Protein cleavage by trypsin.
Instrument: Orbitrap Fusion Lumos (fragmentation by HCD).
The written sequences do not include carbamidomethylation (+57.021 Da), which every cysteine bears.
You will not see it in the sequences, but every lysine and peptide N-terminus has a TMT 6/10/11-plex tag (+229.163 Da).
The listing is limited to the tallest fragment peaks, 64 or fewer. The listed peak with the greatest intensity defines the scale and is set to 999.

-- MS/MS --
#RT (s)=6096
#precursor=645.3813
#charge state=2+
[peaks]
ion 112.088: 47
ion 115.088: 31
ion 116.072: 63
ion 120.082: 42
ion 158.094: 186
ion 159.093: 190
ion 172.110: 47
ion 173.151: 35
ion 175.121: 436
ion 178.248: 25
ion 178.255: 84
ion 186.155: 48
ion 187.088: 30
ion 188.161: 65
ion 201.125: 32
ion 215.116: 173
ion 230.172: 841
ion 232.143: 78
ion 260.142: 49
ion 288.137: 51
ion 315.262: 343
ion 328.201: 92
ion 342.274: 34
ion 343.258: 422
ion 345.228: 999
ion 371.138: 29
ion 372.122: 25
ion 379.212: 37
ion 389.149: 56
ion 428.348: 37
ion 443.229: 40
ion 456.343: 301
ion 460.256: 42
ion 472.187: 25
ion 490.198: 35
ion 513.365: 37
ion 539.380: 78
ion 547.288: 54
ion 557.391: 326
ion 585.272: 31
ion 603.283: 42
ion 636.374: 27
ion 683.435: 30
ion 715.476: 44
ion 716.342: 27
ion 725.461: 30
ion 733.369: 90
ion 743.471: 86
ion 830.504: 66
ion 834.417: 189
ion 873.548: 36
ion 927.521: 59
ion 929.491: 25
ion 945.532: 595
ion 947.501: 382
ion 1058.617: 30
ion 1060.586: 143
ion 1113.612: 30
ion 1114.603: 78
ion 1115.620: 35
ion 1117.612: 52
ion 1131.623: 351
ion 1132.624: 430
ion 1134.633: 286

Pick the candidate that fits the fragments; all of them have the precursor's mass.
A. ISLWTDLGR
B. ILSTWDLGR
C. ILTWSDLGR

ILTWSDLGR, choice C.

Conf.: confident
Fragment ions: 345.228 y3 | 230.172 tag ion | 945.532 b6 | 175.121 y1 | 343.258 b1 | 947.501 y8 | 315.262 a1 | 557.391 b3 | 456.343 b2 | 159.093 imm. W | 834.417 y7 | 158.094 y1-NH3 | 215.116 y2-NH3 | 328.201 y3-NH3 | 733.369 y6 | 743.471 b4 | 232.143 y2 | 539.380 b3-H2O | 830.504 b5 | 927.521 b6-H2O | 389.149 int WSD | 547.288 y5 | 288.137 int TW | 260.142 int TW-CO | 112.088 imm. R-NH3 | 715.476 a4 | 460.256 y4 | 443.229 y4-NH3 | 428.348 a2 | 490.198 int TWSD | 725.461 b4-H2O | 1058.617 b7 | 371.138 int WSD-H2O | 716.342 y6-NH3 | 636.374 prec-H2O++ | 929.491 y8-H2O